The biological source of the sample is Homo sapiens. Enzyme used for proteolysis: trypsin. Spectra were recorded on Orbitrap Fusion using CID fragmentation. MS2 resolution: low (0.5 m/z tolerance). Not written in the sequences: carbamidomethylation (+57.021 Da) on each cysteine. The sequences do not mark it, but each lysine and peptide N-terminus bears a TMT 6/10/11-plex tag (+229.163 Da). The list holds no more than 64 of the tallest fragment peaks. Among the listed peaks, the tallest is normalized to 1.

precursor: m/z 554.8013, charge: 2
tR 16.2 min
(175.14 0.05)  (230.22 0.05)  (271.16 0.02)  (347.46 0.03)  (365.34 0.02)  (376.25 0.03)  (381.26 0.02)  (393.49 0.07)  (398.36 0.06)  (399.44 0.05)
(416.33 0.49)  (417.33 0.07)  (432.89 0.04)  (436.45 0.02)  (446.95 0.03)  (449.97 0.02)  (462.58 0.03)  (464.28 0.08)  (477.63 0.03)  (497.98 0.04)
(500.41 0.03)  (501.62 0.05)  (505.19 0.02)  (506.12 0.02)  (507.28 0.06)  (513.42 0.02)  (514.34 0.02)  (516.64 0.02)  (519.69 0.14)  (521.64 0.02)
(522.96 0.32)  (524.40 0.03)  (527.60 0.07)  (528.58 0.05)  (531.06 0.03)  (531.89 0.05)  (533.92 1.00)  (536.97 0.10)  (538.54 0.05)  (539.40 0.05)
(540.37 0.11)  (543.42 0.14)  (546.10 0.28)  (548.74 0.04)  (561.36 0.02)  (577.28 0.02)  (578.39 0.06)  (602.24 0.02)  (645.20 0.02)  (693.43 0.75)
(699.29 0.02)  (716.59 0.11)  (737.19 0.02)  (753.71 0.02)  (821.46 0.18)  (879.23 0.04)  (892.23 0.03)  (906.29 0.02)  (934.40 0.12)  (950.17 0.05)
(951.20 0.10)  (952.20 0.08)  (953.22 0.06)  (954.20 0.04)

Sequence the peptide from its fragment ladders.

The 2+ precursor ion, m/z 554.8013, has neutral mass 1107.588 Da.

Here is the y series, read from the C-terminus and starting from water plus a proton (19.018):
y1 175.14: +156.12 = R
y3 416.33: +241.19 = a mass that would fit L/I + Q
y 716.59: +300.26 = a mass that would fit H + Y, or N + W
Final y -> MH+: 392.01 = Y with the terminal +229.16

The b series is read from the N-terminus and starts from a proton (1.007):
b2 507.28: +506.27 = a mass that would fit N + Y, after taking off the terminal +229.16
b3 578.39: +71.11 = A
b4 693.43: +115.04 = D
b5 821.46: +128.03 = Q
b6 934.40: +112.94 = L/I
From the last b ion to the whole peptide (MH+ - H2O): 156.18 = R

b 507.28 plus y 716.59 differs from the neutral mass plus two protons by 114.27 = N

The matched sequence, YNADQIR, has a theoretical mass of 1107.588 Da. The steps do not tell L from I, so the letters chosen there are not shown by the ladders.

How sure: very strong, 99%
Marked peaks: [(175.14, "y(1)"), (365.34, "a(1)"), (398.36, "y(3)-H2O"), (416.33, "y(3)"), (417.33, "y(3) iso1"), (507.28, "b(2)"), (514.34, "y(4)-NH3"), (546.10, "precursor-H2O^2+"), (561.36, "b(3)-NH3"), (578.39, "b(3)"), (693.43, "b(4)"), (716.59, "y(6)"), (821.46, "b(5)"), (934.40, "b(6)")]